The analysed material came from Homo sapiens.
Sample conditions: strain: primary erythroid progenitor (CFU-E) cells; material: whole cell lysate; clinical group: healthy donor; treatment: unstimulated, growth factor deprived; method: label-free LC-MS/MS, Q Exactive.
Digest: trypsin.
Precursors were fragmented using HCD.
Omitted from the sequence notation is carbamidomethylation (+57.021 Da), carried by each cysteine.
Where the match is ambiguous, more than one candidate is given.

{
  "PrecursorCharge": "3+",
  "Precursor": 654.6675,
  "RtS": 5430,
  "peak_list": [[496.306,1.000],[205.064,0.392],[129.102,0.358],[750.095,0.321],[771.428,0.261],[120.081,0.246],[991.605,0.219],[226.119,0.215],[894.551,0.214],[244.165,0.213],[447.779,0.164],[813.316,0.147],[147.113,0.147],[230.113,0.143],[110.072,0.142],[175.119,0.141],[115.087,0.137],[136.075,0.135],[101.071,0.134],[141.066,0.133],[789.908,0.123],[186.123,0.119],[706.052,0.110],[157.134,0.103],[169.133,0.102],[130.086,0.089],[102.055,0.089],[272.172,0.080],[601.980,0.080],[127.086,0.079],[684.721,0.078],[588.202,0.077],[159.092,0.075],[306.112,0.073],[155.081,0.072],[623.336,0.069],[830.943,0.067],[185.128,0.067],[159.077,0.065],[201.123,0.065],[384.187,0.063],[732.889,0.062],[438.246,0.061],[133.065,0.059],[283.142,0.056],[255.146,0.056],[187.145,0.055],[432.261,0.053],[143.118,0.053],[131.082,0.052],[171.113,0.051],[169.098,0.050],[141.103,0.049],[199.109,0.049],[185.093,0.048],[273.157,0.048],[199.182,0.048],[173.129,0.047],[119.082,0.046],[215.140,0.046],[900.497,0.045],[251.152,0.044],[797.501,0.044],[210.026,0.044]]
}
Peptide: TGPQNGWN(+0.98)DPPALNRVPK
Assignment confidence: low, 50%
Runners-up: TGPQN(+0.98)GWNDPPALNRVPK (low, 40%)
Protein's organism: Homo sapiens
Fragment ions (first sequence): 496.31 -> y9^2 | 129.10 -> y1-H2O | 991.61 -> y9 | 894.55 -> y8 | 244.17 -> y2 | 447.78 -> y8^2 | 147.11 -> y1 | 101.07 -> imm(Q) | 141.07 -> b2-H2O | 789.91 -> y14^2 | 130.09 -> y1-NH3 | 601.98 -> y16^3 | 159.09 -> imm(W) | 159.08 -> b2 | 384.19 -> b4 | 732.89 -> y13^2 | 283.14 -> int GPQ | 131.08 -> a2 | 797.50 -> y7